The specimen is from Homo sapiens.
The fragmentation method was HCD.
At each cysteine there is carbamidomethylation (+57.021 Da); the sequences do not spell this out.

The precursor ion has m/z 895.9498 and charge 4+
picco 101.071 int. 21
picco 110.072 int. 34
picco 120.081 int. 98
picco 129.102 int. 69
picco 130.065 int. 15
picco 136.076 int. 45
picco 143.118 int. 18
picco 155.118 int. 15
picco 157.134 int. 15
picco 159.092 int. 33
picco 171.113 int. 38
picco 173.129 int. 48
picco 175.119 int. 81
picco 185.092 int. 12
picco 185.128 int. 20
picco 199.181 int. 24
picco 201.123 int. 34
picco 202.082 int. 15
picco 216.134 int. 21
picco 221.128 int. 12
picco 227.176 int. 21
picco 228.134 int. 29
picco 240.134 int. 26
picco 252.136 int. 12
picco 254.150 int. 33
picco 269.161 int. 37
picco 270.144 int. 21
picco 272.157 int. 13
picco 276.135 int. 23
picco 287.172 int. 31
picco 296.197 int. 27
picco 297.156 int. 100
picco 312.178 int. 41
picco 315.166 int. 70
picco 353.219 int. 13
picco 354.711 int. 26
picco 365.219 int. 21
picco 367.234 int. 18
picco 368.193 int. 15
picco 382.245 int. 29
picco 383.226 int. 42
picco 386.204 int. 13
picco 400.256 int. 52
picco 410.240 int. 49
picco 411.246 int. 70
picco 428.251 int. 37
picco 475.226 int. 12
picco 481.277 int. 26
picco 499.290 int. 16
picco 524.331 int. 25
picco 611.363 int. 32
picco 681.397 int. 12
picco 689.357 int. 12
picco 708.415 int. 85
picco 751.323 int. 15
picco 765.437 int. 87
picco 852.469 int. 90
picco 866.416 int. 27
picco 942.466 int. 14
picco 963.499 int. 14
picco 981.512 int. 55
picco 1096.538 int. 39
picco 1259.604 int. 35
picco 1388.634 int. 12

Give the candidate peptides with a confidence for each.
IGGSILASLSTFQQM[+15.9949]WISKQEYDESGPSIVHR
P(correct): 98%
Could also be: nothing close

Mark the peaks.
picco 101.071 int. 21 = immonium Q
picco 110.072 int. 34 = immonium H
picco 120.081 int. 98 = immonium F
picco 129.102 int. 69 = unassigned
picco 130.065 int. 15 = unassigned
picco 136.076 int. 45 = immonium Y
picco 143.118 int. 18 = a2
picco 155.118 int. 15 = unassigned
picco 157.134 int. 15 = internal LA-CO
picco 159.092 int. 33 = immonium W
picco 171.113 int. 38 = b2
picco 173.129 int. 48 = internal SI-CO
picco 175.119 int. 81 = y1
picco 185.092 int. 12 = internal PS
picco 185.128 int. 20 = internal LA
picco 199.181 int. 24 = internal IL-CO
picco 201.123 int. 34 = internal SI
picco 202.082 int. 15 = internal GGS
picco 216.134 int. 21 = internal SK
picco 221.128 int. 12 = unassigned
picco 227.176 int. 21 = internal IL
picco 228.134 int. 29 = b3
picco 240.134 int. 26 = unassigned
picco 252.136 int. 12 = unassigned
picco 254.150 int. 33 = unassigned
picco 269.161 int. 37 = unassigned
picco 270.144 int. 21 = unassigned
picco 272.157 int. 13 = unassigned
picco 276.135 int. 23 = internal FQ
picco 287.172 int. 31 = a4
picco 296.197 int. 27 = unassigned
picco 297.156 int. 100 = b4-H2O
picco 312.178 int. 41 = y2
picco 315.166 int. 70 = b4
picco 353.219 int. 13 = unassigned
picco 354.711 int. 26 = y6 2+
picco 365.219 int. 21 = unassigned
picco 367.234 int. 18 = unassigned
picco 368.193 int. 15 = internal KQE-H2O
picco 382.245 int. 29 = unassigned
picco 383.226 int. 42 = y7 2+
picco 386.204 int. 13 = internal KQE
picco 400.256 int. 52 = a5
picco 410.240 int. 49 = b5-H2O
picco 411.246 int. 70 = y3
picco 428.251 int. 37 = b5
picco 475.226 int. 12 = unassigned
picco 481.277 int. 26 = unassigned
picco 499.290 int. 16 = unassigned
picco 524.331 int. 25 = y4
picco 611.363 int. 32 = y5
picco 681.397 int. 12 = b8-H2O
picco 689.357 int. 12 = unassigned
picco 708.415 int. 85 = y6
picco 751.323 int. 15 = unassigned
picco 765.437 int. 87 = y7
picco 852.469 int. 90 = y8
picco 866.416 int. 27 = y15 2+
picco 942.466 int. 14 = unassigned
picco 963.499 int. 14 = y9-H2O
picco 981.512 int. 55 = y9
picco 1096.538 int. 39 = y10
picco 1259.604 int. 35 = y11
picco 1388.634 int. 12 = y12

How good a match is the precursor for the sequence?
The calculated m/z is 895.9490, so the error is +0.9 ppm.

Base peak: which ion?
m/z 297.156 is assigned as b4-H2O, that is, the first 4 residues (IGGS), charge 1+ after loss of water.

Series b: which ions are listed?
b2, b3, b4 and b5.